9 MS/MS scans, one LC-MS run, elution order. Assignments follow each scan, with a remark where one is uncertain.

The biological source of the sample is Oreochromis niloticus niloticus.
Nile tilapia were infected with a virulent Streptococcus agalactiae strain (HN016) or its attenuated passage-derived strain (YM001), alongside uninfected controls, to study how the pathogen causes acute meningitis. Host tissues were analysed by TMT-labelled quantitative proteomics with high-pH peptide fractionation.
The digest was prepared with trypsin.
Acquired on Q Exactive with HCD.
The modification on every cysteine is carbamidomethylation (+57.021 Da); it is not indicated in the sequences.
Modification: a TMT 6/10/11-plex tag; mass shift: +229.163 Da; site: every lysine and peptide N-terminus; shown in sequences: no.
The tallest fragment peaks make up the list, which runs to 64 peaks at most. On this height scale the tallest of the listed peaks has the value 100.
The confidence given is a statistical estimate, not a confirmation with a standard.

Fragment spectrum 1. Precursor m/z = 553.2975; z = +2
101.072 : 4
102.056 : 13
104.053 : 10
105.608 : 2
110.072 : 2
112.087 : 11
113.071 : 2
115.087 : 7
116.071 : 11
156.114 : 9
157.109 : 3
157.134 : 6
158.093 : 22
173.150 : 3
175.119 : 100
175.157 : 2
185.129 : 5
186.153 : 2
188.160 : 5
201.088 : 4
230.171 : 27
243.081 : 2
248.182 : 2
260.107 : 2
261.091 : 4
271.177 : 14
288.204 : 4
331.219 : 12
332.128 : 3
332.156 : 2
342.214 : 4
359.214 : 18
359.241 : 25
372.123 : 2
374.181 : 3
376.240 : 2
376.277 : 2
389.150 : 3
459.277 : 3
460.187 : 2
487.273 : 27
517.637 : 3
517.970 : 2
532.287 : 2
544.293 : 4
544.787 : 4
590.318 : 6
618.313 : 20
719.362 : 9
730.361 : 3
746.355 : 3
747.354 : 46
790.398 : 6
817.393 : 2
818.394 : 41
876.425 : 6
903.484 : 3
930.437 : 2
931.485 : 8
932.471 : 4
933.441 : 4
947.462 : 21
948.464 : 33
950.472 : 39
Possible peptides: {"EQMEALR": "medium"}
Identified fragments: 101.07 is immonium Q; 102.06 is immonium E; 104.05 is immonium M; 112.09 is immonium R-NH3; 157.11 is y1-H2O; 157.13 is int(AL-CO); 158.09 is y1-NH3; 175.12 is y1; 185.13 is int(AL); 201.09 is int(EA); 230.17 is whole tag; 243.08 is int(ME-H2O); 260.11 is int(QM); 261.09 is int(ME); 271.18 is y2-NH3; 288.20 is y2; 331.22 is a1; 332.13 is int(MEA); 342.21 is y3-NH3; 359.21 is b1; 359.24 is y3; 389.15 is int(QME); 459.28 is a2; 460.19 is int(QMEA); 487.27 is b2; 544.29 is precursor-H2O++; 544.79 is precursor-NH3++; 590.32 is a3; 618.31 is b3; 719.36 is a4; 730.36 is y6-NH3; 747.35 is b4; 790.40 is a5; 818.39 is b5; 903.48 is a6; 931.49 is b6

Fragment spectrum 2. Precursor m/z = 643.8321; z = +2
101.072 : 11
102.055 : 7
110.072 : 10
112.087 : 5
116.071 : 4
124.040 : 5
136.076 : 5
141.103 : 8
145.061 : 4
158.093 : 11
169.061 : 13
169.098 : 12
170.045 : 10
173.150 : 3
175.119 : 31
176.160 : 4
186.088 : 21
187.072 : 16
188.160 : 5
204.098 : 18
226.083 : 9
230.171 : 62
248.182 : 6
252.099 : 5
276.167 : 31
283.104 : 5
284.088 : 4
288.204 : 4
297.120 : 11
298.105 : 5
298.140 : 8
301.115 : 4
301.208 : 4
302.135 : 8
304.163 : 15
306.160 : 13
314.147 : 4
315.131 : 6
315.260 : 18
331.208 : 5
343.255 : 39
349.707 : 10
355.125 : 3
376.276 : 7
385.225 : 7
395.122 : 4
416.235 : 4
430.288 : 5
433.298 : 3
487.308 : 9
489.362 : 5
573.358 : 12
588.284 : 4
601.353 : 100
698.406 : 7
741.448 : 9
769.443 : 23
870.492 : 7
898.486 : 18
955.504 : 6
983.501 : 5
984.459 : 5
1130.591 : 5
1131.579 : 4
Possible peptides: {"ISGNPAEGQNA": "high"}
Identified fragments: 101.07 is immonium Q; 102.06 is immonium E; 186.09 is y2-H2O; 187.07 is y2-NH3; 204.10 is y2; 230.17 is whole tag; 298.14 is int(PAE); 314.15 is y3-H2O; 315.13 is y3-NH3; 315.26 is a1; 343.26 is b1; 430.29 is b2; 487.31 is b3; 573.36 is a4; 601.35 is b4; 698.41 is b5; 741.45 is a6; 769.44 is b6; 870.49 is a7; 898.49 is b7; 955.50 is b8

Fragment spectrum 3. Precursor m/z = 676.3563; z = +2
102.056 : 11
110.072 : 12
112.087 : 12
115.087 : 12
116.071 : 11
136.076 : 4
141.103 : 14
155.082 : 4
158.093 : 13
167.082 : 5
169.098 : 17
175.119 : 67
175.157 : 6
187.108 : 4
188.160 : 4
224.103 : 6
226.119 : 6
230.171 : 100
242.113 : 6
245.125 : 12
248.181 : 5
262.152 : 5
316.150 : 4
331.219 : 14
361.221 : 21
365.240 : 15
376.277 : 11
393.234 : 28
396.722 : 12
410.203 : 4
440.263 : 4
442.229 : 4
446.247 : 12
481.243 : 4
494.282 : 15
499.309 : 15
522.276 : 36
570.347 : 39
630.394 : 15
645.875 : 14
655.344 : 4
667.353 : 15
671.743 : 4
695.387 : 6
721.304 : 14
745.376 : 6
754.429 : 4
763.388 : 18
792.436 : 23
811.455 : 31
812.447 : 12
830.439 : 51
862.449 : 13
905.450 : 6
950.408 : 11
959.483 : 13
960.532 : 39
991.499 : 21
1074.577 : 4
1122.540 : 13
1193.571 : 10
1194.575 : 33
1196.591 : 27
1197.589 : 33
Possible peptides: {"YEPGSVEVSR": "fairly high"}
Identified fragments: 102.06 is immonium E; 112.09 is immonium R-NH3; 136.08 is immonium Y; 158.09 is y1-NH3; 175.12 is y1; 224.10 is int(PGS-H2O); 230.17 is whole tag; 242.11 is int(PGS); 245.13 is y2-NH3; 262.15 is y2; 316.15 is int(SVE); 361.22 is y3; 365.24 is a1; 393.23 is b1; 494.28 is a2; 522.28 is b2; 667.35 is precursor-H2O++; 745.38 is b5-H2O; 763.39 is b5; 830.44 is y8; 862.45 is b6; 959.48 is y9; 991.50 is b7
Probable second peptide in the scan: TDCDTQLIR, charge 2, m/z 675.85; its peaks: 446.25 is b2; 630.39 is y5; 721.30 is b4; 905.45 is y7; 950.41 is b6

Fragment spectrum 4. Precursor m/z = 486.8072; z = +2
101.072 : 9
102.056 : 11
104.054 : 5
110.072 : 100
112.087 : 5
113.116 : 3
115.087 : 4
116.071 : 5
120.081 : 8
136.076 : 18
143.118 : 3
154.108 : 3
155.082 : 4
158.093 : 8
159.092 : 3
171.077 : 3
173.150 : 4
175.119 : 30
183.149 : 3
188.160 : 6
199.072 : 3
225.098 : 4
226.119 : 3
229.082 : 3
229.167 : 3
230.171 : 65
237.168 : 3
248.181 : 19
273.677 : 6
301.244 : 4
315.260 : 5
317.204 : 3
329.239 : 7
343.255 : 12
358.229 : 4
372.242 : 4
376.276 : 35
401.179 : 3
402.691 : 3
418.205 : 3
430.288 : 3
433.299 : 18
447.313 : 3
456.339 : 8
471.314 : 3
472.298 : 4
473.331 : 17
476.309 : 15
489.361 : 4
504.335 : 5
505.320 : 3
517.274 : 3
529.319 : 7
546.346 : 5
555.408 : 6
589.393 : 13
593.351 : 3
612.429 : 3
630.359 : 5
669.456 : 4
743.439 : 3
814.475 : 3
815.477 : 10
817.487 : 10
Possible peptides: {"LLVGGER": "fairly high"}
Identified fragments: 102.06 is immonium E; 112.09 is immonium R-NH3; 158.09 is y1-NH3; 175.12 is y1; 230.17 is whole tag; 315.26 is a1; 343.26 is b1; 401.18 is y4-NH3; 418.21 is y4; 456.34 is b2; 517.27 is y5; 555.41 is b3; 612.43 is b4; 630.36 is y6; 669.46 is b5

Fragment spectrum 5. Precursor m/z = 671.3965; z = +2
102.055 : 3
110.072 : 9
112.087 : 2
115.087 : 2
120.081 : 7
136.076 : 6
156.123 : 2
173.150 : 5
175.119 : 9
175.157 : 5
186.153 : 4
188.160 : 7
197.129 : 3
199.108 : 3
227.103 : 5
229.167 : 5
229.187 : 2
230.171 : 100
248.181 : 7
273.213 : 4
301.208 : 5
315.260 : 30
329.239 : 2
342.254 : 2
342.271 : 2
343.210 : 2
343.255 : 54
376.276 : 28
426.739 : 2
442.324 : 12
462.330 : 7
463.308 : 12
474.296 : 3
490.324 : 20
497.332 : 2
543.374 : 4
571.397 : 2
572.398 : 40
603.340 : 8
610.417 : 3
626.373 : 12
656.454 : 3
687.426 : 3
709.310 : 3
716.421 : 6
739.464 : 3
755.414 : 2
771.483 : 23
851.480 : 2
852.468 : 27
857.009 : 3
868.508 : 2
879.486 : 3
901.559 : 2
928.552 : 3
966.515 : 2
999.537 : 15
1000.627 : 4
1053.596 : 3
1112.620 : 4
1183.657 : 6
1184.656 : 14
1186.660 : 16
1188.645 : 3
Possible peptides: {"LFPEYSK": "fairly high"}
Identified fragments: 102.06 is immonium E; 120.08 is immonium F; 136.08 is immonium Y; 230.17 is whole tag; 315.26 is a1; 343.26 is b1; 376.28 is y1; 426.74 is y5++; 462.33 is a2; 463.31 is y2; 490.32 is b2; 626.37 is y3; 716.42 is b4; 755.41 is y4; 852.47 is y5; 879.49 is b5; 966.52 is b6; 999.54 is y6

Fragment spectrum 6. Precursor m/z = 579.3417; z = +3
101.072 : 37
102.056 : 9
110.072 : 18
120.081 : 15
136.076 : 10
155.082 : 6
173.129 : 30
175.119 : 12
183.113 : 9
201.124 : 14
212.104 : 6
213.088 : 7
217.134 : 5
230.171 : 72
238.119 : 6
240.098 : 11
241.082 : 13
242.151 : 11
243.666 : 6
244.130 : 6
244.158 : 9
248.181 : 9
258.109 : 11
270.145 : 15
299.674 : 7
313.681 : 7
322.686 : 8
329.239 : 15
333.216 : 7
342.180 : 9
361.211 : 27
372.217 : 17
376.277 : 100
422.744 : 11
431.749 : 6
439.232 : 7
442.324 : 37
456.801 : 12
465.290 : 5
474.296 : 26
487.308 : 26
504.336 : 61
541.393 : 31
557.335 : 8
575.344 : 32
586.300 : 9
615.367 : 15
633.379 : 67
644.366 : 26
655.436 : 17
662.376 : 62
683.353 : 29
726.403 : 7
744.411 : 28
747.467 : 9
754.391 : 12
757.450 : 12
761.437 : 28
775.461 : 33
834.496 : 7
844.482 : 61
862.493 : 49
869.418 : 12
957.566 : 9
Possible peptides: {"MITSLSLQEQK": "high"}
Identified fragments: 101.07 is immonium Q; 102.06 is immonium E; 173.13 is int(SL-CO); 183.11 is int(SL-H2O); 201.12 is int(SL); 230.17 is whole tag; 240.10 is int(QE-H2O); 242.15 is int(LQ); 244.16 is y2-NH3++; 258.11 is int(QE); 333.22 is a1; 361.21 is b1; 372.22 is y4-H2O++; 376.28 is y1; 474.30 is b2; 487.31 is y2-NH3; 504.34 is y2; 557.34 is b3-H2O; 575.34 is b3; 615.37 is y3-H2O; 633.38 is y3; 644.37 is b4-H2O; 662.38 is b4; 744.41 is y4-NH3; 747.47 is a5; 757.45 is b5-H2O; 761.44 is y4; 775.46 is b5; 834.50 is a6; 844.48 is b6-H2O; 862.49 is b6; 957.57 is b7-H2O
Probable second peptide in the scan: VLVNSQDAPFTYR, charge 3, m/z 580.32; its peaks: 175.12 is y1; 439.23 is y3; 442.32 is b2; 541.39 is b3; 586.30 is y4; 655.44 is b4; 683.35 is y5; 754.39 is y6; 869.42 is y7

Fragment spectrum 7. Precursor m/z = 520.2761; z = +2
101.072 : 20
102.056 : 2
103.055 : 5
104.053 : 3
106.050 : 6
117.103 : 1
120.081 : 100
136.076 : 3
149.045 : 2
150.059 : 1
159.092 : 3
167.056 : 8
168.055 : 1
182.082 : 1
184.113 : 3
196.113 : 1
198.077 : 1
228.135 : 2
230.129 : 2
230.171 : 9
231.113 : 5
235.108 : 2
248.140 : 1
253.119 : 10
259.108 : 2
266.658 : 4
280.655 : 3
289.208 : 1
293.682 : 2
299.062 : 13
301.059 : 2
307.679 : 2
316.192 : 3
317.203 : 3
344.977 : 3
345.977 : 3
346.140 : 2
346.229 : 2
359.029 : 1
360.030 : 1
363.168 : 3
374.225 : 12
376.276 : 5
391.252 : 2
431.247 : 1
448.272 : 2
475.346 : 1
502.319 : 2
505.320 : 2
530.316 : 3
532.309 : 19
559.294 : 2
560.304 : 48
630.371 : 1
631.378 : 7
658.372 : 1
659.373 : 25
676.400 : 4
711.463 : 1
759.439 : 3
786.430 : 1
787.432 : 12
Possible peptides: {"SGWVQFS": "fairly high"}
Identified fragments: 101.07 is immonium Q; 106.05 is y1; 120.08 is immonium F; 159.09 is immonium W; 228.14 is int(VQ); 230.17 is whole tag; 235.11 is y2-H2O; 253.12 is y2; 289.21 is a1; 317.20 is b1; 346.23 is a2; 363.17 is y3-H2O; 374.23 is b2; 532.31 is a3; 560.30 is b3; 631.38 is a4; 659.37 is b4; 759.44 is a5; 787.43 is b5

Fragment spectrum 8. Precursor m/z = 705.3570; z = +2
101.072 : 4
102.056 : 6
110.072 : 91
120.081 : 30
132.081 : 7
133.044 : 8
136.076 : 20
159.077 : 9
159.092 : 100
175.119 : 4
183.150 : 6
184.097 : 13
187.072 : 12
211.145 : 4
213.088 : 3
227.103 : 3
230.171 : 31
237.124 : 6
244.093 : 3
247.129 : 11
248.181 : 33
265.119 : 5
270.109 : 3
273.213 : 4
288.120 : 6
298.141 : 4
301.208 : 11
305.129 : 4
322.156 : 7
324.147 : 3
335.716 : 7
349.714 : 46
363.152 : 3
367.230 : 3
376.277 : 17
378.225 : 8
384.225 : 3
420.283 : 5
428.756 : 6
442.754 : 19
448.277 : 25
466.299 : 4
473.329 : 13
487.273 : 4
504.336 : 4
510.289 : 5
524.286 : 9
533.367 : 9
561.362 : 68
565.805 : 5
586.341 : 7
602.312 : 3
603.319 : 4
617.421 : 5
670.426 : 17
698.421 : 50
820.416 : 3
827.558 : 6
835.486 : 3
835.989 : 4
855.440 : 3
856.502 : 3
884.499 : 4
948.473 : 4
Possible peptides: no peptide assigned

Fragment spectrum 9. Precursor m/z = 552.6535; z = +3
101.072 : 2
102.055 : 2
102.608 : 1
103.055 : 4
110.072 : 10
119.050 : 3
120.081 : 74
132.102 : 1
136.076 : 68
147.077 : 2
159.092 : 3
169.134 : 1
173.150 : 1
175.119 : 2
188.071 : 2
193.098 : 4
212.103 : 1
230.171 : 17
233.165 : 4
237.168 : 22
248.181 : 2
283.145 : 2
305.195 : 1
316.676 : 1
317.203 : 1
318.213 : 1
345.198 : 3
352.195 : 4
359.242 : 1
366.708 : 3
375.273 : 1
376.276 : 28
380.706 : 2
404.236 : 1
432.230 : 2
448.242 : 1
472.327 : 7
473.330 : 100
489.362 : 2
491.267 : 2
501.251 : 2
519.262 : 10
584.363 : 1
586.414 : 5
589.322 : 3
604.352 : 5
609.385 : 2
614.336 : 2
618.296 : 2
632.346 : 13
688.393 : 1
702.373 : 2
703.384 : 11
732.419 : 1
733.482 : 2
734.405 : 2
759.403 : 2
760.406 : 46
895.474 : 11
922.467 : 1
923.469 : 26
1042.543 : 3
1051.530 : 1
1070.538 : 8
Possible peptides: {"DSSIAGYFIPK": "high"}
Identified fragments: 120.08 is immonium F; 136.08 is immonium Y; 230.17 is whole tag; 237.17 is y2++; 317.20 is a1; 345.20 is b1; 376.28 is y1; 404.24 is a2; 432.23 is b2; 473.33 is y2; 491.27 is a3; 501.25 is b3-H2O; 519.26 is b3; 586.41 is y3; 604.35 is y9-NH3++; 614.34 is b4-H2O; 632.35 is b4; 703.38 is b5; 733.48 is y4; 760.41 is b6; 895.47 is a7; 923.47 is b7; 1042.54 is a8; 1070.54 is b8